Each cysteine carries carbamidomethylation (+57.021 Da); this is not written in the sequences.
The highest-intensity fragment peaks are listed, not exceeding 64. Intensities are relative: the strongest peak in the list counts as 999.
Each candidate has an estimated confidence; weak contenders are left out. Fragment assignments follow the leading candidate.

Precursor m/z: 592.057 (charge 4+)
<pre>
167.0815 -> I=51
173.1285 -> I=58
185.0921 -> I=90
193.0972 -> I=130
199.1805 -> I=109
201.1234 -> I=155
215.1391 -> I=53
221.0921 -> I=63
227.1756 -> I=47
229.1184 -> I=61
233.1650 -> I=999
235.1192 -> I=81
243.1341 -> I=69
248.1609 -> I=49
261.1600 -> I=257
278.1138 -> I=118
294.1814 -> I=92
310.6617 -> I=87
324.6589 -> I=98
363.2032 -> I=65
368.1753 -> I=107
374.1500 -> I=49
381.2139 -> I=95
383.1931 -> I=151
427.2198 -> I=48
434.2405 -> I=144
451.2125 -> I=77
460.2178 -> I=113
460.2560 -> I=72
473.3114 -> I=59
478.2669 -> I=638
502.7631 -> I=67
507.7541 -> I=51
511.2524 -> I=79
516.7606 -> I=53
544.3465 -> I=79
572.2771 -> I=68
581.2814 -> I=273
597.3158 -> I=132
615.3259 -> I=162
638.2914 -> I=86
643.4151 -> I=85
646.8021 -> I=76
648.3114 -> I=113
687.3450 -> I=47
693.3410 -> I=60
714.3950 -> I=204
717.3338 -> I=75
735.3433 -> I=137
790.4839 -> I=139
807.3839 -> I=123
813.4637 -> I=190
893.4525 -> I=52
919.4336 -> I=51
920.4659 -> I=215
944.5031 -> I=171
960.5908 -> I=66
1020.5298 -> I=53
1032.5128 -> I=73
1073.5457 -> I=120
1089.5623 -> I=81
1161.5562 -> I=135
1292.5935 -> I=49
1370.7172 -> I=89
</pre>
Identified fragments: 294.18 y(2) +FK; 381.21 y(3) +S; 478.27 y(4) +P; 615.33 y(5) +H; 714.40 y(6) +V; 813.46 y(7) +V; 944.50 y(8) +M; 1073.55 y(9) +E; 1370.72 y(12) +PSL; 261.16 b(2) +LF; 363.20 y(3)-H2O; 460.26 y(4)-H2O; 597.32 y(5)-H2O; 233.17 a(2); 167.08 int. SP-H2O; 173.13 int. SL-CO; 185.09 int. SP; 201.12 int. SL; 215.14 int. LE-CO; 229.12 int. LD; 235.12 int. HP; 243.13 int. LE; 383.19 int. PGLD; 427.22 int. PSLE; 511.25 int. PGLDQ; 648.31 int. PGLDQH
Possible identities:
#1 LFPGLDQHSPSLEMVVHPSFK, 0.99
Theoretical neutral mass: 2364.1936 Da | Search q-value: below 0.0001 | Measured neutral mass: 2364.199 Da | Order taken from the database: L1-F2, P3-S9, P10-L12, F20-K21

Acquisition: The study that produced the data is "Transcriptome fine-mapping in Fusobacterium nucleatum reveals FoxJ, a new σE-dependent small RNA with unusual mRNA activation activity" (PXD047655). The material is from Fusobacterium nucleatum subsp. nucleatum ATCC 23726. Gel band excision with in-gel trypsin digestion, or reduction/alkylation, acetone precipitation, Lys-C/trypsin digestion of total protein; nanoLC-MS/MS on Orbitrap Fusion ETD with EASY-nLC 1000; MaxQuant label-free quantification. Sample conditions: strain: ATCC 23726; material: cells; genome: NZ_CP028109.1. The protease here was trypsin. Fragment spectra were generated by HCD and measured on Orbitrap Fusion.